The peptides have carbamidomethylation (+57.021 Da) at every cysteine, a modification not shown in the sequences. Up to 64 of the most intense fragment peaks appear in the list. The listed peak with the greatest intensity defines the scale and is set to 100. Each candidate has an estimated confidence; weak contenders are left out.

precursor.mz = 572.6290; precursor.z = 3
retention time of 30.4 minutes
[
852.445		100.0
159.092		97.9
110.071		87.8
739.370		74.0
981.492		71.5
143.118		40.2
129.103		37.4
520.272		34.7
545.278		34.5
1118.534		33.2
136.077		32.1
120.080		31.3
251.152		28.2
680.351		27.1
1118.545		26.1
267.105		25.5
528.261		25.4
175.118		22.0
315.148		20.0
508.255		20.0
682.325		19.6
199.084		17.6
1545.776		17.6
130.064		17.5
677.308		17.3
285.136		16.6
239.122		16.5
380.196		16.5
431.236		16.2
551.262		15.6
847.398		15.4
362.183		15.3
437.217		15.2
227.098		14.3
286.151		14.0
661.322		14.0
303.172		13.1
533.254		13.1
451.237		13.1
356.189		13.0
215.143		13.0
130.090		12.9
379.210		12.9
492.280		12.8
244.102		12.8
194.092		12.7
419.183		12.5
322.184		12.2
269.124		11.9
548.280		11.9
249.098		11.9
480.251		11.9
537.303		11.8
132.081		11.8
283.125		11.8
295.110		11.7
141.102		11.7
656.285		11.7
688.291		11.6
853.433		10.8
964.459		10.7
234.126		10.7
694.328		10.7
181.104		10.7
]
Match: GLWGAIHELGHNQQR [near certain]
Chemical formula: C75H114N26O21 | Calculated monoisotopic mass: 1714.8652 Da | Precursor error: -0.0 ppm | Bond coverage: 11 of 14 | Protein: Peptidase M60 domain-containing protein (LOC100358347, G1SGS0) | Protein positions: 749-763 | Protein's organism: Oryctolagus cuniculus | Measured neutral mass: 1714.865 Da | Order not fixed by the main ion series: G1-L2, G4-I6
Peaks accounted for:
- imm. H, 110.071
- a2, 143.118
- imm. W, 159.092
- y1, 175.118
- int. IH, 251.152
- y2-NH3, 286.151
- y2, 303.172
- int. IHE-H2O, 362.183
- int. GAIH, 379.210
- int. IHE, 380.196
- y3, 431.236
- int. HELG, 437.217
- b9-H2O^2+, 480.251
- y4-NH3, 528.261
- y4, 545.278
- y9-NH3^2+, 551.262
- y12^2+, 680.351
- y5, 682.325
- y6, 739.370
- y7, 852.445
- y8-NH3, 964.459
- y8, 981.492
- y9, 1118.545
- y13, 1545.776

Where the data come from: The analysed material came from Oryctolagus cuniculus cuniculus. Conditions of this sample: strain: paternal line R; material: spermatozoa. Enzyme: trypsin. Instrument for these spectra: TripleTOF 5600.